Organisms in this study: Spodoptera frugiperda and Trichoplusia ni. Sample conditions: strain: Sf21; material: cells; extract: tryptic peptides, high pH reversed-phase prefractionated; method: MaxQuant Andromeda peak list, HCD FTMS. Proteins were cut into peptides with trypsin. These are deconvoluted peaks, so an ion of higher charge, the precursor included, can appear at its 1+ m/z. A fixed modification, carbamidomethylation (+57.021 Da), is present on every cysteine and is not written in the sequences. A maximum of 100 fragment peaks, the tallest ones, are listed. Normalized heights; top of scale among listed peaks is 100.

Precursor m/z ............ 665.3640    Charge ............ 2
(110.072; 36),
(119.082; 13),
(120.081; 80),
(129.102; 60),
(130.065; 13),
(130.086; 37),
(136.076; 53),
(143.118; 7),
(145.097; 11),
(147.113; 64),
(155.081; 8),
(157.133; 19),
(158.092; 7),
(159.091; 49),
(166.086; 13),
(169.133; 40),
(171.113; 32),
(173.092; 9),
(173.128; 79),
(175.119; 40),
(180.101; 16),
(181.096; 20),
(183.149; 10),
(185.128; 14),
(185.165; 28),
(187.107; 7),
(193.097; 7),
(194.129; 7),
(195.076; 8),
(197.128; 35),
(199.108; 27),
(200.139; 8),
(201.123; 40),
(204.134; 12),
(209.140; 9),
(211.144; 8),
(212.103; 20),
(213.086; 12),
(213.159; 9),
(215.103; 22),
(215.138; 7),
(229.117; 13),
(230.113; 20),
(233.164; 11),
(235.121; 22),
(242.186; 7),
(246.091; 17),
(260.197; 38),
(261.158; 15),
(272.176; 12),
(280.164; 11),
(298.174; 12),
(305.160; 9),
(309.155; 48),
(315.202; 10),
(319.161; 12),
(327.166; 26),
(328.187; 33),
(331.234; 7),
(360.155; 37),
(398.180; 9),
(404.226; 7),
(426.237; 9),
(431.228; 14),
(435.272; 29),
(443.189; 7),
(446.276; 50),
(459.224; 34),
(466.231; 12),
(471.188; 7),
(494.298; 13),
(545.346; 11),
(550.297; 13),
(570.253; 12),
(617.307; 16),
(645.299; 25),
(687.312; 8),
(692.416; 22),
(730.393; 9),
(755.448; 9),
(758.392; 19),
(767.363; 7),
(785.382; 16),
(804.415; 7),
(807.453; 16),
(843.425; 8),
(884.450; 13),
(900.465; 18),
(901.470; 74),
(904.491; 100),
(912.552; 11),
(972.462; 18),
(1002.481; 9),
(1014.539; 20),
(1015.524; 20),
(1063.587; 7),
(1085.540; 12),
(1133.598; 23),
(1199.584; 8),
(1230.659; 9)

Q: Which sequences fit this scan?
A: VPTQPDFVWLK (very strong, 99%)

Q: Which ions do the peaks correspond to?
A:
| m/z | ion |
|---|---|
| 120.08 | imm F |
| 129.10 | y1-18 |
| 130.09 | y1-17 |
| 147.11 | y1 |
| 159.09 | imm W |
| 169.13 | a2 |
| 197.13 | b2 |
| 242.19 | y2-18 |
| 260.20 | y2 |
| 280.16 | b3-18 |
| 298.17 | b3 |
| 309.16 | internal PTQ-18 |
| 327.17 | internal PTQ |
| 360.16 | internal PDF |
| 404.23 | y6^2 |
| 426.24 | b4 |
| 446.28 | y3 |
| 459.22 | internal PDFV |
| 545.35 | y4 |
| 645.30 | internal PDFVW |
| 692.42 | y5 |
| 758.39 | internal PDFVWL |
| 785.38 | b7 |
| 884.45 | b8 |
| 904.49 | y7 |
| 1014.54 | y8-18 |
| 1015.52 | y8-17 |
| 1133.60 | y9 |
| 1230.66 | y10 |

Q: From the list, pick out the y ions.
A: y1, y2, y3, y4, y5, y6, y7, y9 and y10.

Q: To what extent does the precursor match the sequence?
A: Expected m/z 665.3637; deviation +0.4 ppm.